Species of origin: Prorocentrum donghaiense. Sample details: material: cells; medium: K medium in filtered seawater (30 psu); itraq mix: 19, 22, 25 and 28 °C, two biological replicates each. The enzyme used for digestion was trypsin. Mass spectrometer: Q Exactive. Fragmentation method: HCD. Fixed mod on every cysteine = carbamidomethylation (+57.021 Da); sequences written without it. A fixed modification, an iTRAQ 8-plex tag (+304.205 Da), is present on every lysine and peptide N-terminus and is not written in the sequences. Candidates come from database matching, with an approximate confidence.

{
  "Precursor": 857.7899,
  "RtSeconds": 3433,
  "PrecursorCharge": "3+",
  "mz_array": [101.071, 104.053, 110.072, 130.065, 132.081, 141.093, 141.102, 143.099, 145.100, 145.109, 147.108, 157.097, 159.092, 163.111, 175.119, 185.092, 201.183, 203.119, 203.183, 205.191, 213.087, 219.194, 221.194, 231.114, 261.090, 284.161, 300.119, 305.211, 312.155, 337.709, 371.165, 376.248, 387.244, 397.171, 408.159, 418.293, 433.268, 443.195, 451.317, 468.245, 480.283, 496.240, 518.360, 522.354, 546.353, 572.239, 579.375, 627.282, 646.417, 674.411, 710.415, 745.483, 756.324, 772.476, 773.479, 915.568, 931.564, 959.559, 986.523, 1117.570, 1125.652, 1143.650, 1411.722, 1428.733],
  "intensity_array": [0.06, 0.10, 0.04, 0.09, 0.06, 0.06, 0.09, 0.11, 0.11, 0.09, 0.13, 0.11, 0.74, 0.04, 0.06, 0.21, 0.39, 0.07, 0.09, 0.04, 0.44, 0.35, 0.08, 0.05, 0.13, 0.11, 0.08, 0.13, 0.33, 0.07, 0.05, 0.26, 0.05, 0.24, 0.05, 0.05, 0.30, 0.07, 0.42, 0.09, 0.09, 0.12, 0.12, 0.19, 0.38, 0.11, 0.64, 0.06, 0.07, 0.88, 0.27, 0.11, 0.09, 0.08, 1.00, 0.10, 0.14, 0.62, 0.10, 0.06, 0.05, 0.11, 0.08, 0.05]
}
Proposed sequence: AGIQVWPSPDVMEFMGAK
Estimated probability: 99%
Chemical formula: C103[13C]14H183N27[15N]2O31S2
Precursor mass error: -0.3 ppm
Share of listed intensity explained: 76%
Bonds covered: 13 of 17
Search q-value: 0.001
Measured neutral mass: 2570.348 Da
Order taken from the database: P7-S8, P9-V11, E13-F14
Explained peaks:
Imm-Q: 101.071
Imm-M: 104.053
internal PS-CO: 157.097
Imm-W: 159.092
internal PS: 185.092
internal VM-CO: 203.119
internal PD: 213.087
internal VM: 231.114
internal ME: 261.090
internal SPD: 300.119
whole tag: 305.211
internal PDV: 312.155
b1+: 376.248
internal PSPD: 397.171
internal MEF: 408.159
b2+: 433.268
internal PDVM: 443.195
y1+: 451.317
internal PSPDV: 496.240
a3+: 518.360
y2+: 522.354
b3+: 546.353
internal PDVME: 572.239
y3+: 579.375
internal PSPDVM: 627.282
a4+: 646.417
b4+: 674.411
y4+: 710.415
a5+: 745.483
b5+: 773.479
a6+: 931.564
b6+: 959.559
y6+: 986.523
y7+: 1117.570
b8+: 1143.650